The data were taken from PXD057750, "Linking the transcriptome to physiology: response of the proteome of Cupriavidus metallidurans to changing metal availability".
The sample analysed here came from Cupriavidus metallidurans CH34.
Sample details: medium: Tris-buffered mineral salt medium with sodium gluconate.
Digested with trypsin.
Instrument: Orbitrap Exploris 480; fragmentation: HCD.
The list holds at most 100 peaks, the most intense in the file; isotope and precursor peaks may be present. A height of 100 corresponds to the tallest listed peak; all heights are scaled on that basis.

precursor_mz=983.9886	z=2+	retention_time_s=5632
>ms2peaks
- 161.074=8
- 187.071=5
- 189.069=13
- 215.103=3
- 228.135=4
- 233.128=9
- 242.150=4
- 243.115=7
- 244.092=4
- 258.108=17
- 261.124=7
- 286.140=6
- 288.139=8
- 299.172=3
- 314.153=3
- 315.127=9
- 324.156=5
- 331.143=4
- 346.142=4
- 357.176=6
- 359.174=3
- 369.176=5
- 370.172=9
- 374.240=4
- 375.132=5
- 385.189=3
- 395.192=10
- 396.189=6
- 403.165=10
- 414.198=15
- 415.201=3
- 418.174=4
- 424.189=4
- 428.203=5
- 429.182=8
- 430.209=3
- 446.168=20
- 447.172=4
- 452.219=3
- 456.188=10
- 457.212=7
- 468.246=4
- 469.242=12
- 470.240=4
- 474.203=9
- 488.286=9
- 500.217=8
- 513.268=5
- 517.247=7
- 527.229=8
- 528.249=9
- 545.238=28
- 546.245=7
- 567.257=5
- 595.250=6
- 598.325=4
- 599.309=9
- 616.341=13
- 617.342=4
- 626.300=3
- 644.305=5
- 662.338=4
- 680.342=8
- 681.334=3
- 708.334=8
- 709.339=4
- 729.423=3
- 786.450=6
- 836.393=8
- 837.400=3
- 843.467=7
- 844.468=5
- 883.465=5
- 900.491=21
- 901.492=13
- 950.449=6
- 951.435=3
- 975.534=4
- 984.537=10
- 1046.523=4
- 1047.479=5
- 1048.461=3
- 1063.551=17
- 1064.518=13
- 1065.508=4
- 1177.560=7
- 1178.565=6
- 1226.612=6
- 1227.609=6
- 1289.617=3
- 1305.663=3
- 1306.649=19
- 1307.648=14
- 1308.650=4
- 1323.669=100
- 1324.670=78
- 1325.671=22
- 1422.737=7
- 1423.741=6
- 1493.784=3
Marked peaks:
374.24: y3 +NLK
488.29: y4 +N
616.34: y5 +Q
729.42: y6 +I
786.45: y7 +G
843.47: y8 +G
900.49: y9 +G
1063.55: y10 +Y
1226.61: y11 +Y
1323.67: y12 +P
662.34: y12++
1422.74: y13 +V
1493.78: y14 +A
189.07: b2 +GM
288.14: b3 +V
403.17: b4 +D
474.20: b5 +A
545.24: b6 +A
644.31: b7 +V
599.31: y5-NH3
883.47: y9-NH3
1046.52: y10-NH3
1306.65: y12-NH3
456.19: b5-H2O
527.23: b6-H2O
626.30: b7-H2O
161.07: a2
517.25: a6
187.07: internal DA
215.10: internal VD
228.14: internal NL
233.13: internal PY-CO
242.15: internal IQ
258.11: internal DAA
261.12: internal PY
286.14: internal VDA
299.17: internal GIQ
346.14: internal MVD
357.18: internal VDAA
424.19: internal PYY
595.25: internal PYYGGG
546.25: b6 isotope
617.34: y5 isotope
844.47: y8 isotope
901.49: y9 isotope
1227.61: y11 isotope
1307.65: y12-NH3 isotope
1308.65: y12-NH3 2nd isotope
1324.67: y12 isotope
1325.67: y12 2nd isotope
1423.74: y13 isotope
Likeliest peptide: GMVDAAVPYYGGGIQNNLK
Estimated confidence: 99%
Could also be: none found
Elemental formula: C87H135N23O27S; Precursor error: +0.4 ppm; Explained intensity: 66%; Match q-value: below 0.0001; Species: Cupriavidus metallidurans; Residues the ladder does not order: G1-M2, N17-K19